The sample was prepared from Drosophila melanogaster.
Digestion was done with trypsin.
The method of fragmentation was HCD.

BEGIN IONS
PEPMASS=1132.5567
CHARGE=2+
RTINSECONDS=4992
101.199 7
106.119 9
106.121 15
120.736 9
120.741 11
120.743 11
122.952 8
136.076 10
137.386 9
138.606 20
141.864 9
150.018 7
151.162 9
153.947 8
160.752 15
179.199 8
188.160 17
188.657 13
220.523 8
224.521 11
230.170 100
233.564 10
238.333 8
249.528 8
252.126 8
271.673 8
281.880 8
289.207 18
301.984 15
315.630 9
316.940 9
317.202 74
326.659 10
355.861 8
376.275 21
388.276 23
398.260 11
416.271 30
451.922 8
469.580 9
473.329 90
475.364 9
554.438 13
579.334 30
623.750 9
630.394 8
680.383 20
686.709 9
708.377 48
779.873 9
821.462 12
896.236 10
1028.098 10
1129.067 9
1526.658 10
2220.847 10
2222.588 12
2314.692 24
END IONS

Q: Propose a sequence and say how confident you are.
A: (tmt)-SVYEIMDSYETEDPK(tmt)
Conf.: very high

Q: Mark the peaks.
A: imm. Y at 136.076; intact tag at 230.170; a1 at 289.207; b1 at 317.202; y1 at 376.275; a2 at 388.276; b2-H2O at 398.260; b2 at 416.271; y2 at 473.329; b3 at 579.334; a4 at 680.383; b4 at 708.377; b5 at 821.462

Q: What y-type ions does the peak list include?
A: y1 and y2.

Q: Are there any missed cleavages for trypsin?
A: None.